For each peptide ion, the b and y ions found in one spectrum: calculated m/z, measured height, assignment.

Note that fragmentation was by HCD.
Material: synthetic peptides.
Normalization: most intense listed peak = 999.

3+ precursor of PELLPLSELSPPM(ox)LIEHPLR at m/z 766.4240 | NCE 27
175.119 84 y1
227.103 450 b2
261.661 33 y4²⁺
340.187 999 b3
385.256 160 y3
453.271 590 b4
522.315 126 y4
561.310 52 y9²⁺
609.837 926 y10²⁺
651.357 108 y5
653.353 216 y11²⁺
663.408 45 b6
709.895 35 y12²⁺
750.440 43 b7
764.441 48 y6
817.932 72 y14²⁺
877.525 62 y7
879.482 130 b8
923.001 795 y16²⁺
979.543 92 y17²⁺
992.566 78 b9
1079.598 156 b10
1121.614 155 y9
1218.666 306 y10
1305.698 99 y11

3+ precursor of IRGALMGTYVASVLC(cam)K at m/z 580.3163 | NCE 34
147.113 517 y1
307.143 673 y2
388.720 88 y7²⁺
398.251 46 b4
420.228 442 y3
482.258 52 b9²⁺
511.335 241 b5
519.296 305 y4
606.328 592 y5
642.376 287 b6
660.361 53 b13²⁺
677.365 999 y6
699.397 394 b7
776.433 564 y7
800.445 564 b8
939.497 136 y8
963.508 527 b9

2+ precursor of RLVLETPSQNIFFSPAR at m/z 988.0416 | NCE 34
175.119 862 y1
343.209 147 y3
369.261 187 b3
430.241 177 y4
482.345 137 b4
569.814 227 b10²⁺
611.388 732 b5
626.356 172 b11²⁺
712.435 419 b6
724.378 192 y6
837.462 113 y7
1138.621 364 b10
1251.706 253 b11
1263.648 999 y11
1364.696 640 y12
1398.774 239 b12
1493.738 322 y13
1545.842 182 b13
1606.822 178 y14
1632.874 304 b14
1705.891 131 y15
1818.975 300 y16

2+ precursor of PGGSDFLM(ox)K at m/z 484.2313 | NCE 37
147.113 392 y1
155.081 617 b2
212.103 240 b3
294.148 999 y2
299.135 218 b4
407.232 317 y3
414.162 782 b5
554.301 239 y4
561.230 479 b6
669.328 70 y5
674.314 168 b7
756.360 50 y6
813.381 128 y7
870.403 522 y8

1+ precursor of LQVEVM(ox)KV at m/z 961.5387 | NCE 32
242.150 999 b2
246.181 343 y2
341.218 619 b3
393.217 772 y3
470.261 959 b4
492.285 423 y4
569.329 438 b5
621.328 234 y5
716.365 87 b6
720.396 218 y6
844.460 89 b7
848.455 46 y7

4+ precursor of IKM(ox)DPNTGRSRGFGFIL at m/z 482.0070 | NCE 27
132.102 548 y1
242.186 79 b2
245.186 26 y2
252.628 24 b4²⁺
301.154 6 b5²⁺
389.222 14 b3
442.242 23 y12³⁺
448.753 9 y8²⁺
474.593 13 y13³⁺
504.249 121 b4
511.925 93 b14³⁺
560.947 999 b15³⁺
561.947 128 y15³⁺
598.642 571 b16³⁺
604.646 103 y16³⁺
605.838 77 y11²⁺
662.860 35 y12²⁺
711.386 49 y13²⁺
767.383 23 b14²⁺
840.917 301 b15²⁺
842.417 50 y15²⁺

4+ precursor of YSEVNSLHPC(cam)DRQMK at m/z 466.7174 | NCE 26
136.075 999 imm Y
147.113 87 y1
251.103 144 b2
278.153 28 y2
281.660 28 y4²⁺
462.552 99 y11³⁺
467.715 297 y7²⁺
495.575 120 y12³⁺
536.245 196 y8²⁺
538.589 28 y13³⁺
567.600 217 y14³⁺
592.787 65 y9²⁺
636.303 187 y10²⁺
693.324 599 y11²⁺
742.858 692 y12²⁺
934.423 158 y7